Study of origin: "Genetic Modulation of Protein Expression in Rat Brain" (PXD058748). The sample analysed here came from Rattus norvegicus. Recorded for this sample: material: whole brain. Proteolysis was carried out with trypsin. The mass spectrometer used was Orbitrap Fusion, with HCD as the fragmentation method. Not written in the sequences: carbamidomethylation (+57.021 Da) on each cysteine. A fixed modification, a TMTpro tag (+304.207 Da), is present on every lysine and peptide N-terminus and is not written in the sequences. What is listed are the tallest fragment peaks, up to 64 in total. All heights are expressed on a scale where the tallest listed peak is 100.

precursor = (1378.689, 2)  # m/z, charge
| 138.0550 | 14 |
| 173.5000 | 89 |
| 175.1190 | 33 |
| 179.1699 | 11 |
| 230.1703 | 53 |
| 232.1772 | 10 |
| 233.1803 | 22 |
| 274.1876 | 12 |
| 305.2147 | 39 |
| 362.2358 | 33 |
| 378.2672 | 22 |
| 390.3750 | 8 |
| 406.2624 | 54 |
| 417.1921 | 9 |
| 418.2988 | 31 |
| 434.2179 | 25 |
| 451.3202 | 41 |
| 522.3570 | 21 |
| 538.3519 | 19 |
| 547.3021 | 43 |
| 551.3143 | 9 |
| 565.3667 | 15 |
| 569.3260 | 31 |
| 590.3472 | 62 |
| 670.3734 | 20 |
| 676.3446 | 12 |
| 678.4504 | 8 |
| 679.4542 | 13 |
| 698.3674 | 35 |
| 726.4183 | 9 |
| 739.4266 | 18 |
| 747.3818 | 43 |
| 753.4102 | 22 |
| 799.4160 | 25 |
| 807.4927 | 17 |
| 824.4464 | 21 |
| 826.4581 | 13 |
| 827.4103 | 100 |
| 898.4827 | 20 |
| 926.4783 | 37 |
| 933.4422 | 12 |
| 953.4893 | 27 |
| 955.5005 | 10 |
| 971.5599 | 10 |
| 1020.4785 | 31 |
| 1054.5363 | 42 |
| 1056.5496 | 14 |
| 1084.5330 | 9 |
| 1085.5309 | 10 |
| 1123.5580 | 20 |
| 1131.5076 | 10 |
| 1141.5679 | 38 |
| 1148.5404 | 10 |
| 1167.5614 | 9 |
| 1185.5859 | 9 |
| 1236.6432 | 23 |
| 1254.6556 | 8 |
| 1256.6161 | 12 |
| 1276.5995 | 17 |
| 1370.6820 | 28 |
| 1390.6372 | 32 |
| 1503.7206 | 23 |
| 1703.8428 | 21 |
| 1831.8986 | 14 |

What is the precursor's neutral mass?
2755.363 Da [(m/z − 1.00728) × 2].

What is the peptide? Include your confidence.
1. GLDYAEMTATTLETESSNSK (99%)

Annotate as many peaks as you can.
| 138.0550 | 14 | ?
| 173.5000 | 89 | ?
| 175.1190 | 33 | ?
| 179.1699 | 11 | ?
| 230.1703 | 53 | ?
| 232.1772 | 10 | ?
| 233.1803 | 22 | ?
| 274.1876 | 12 | ?
| 305.2147 | 39 | cleaved tag
| 362.2358 | 33 | b(1)
| 378.2672 | 22 | ?
| 390.3750 | 8 | ?
| 406.2624 | 54 | ?
| 417.1921 | 9 | ?
| 418.2988 | 31 | ?
| 434.2179 | 25 | ?
| 451.3202 | 41 | y(1)
| 522.3570 | 21 | ?
| 538.3519 | 19 | y(2)
| 547.3021 | 43 | ?
| 551.3143 | 9 | ?
| 565.3667 | 15 | ?
| 569.3260 | 31 | ?
| 590.3472 | 62 | b(3)
| 670.3734 | 20 | ?
| 676.3446 | 12 | ?
| 678.4504 | 8 | ?
| 679.4542 | 13 | ?
| 698.3674 | 35 | ?
| 726.4183 | 9 | ?
| 739.4266 | 18 | y(4)
| 747.3818 | 43 | ?
| 753.4102 | 22 | b(4)
| 799.4160 | 25 | ?
| 807.4927 | 17 | ?
| 824.4464 | 21 | b(5)
| 826.4581 | 13 | y(5)
| 827.4103 | 100 | ?
| 898.4827 | 20 | ?
| 926.4783 | 37 | ?
| 933.4422 | 12 | ?
| 953.4893 | 27 | b(6)
| 955.5005 | 10 | y(6)
| 971.5599 | 10 | ?
| 1020.4785 | 31 | ?
| 1054.5363 | 42 | ?
| 1056.5496 | 14 | y(7)
| 1084.5330 | 9 | b(7)
| 1085.5309 | 10 | b(7) isotope
| 1123.5580 | 20 | ?
| 1131.5076 | 10 | ?
| 1141.5679 | 38 | ?
| 1148.5404 | 10 | ?
| 1167.5614 | 9 | b(8)-H2O
| 1185.5859 | 9 | b(8)
| 1236.6432 | 23 | ?
| 1254.6556 | 8 | ?
| 1256.6161 | 12 | b(9)
| 1276.5995 | 17 | ?
| 1370.6820 | 28 | ?
| 1390.6372 | 32 | ?
| 1503.7206 | 23 | ?
| 1703.8428 | 21 | ?
| 1831.8986 | 14 | ?
Further peaks fit a co-eluting peptide: TYEEVQSIINQQSGEAEICVR [z=2] - y(1) 175.1190, y(2) 274.1876, y(3) 434.2179, y(4) 547.3021, b(2) 569.3260, y(5) 676.3446, b(3) 698.3674, y(6) 747.3818, b(4) 827.4103, b(5) 926.4783, y(8) 933.4422, y(9) 1020.4785, b(6) 1054.5363, b(7) 1141.5679, y(10) 1148.5404, b(8) 1254.6556, y(11) 1276.5995, y(12) 1390.6372, y(13) 1503.7206, y(15) 1703.8428, y(16) 1831.8986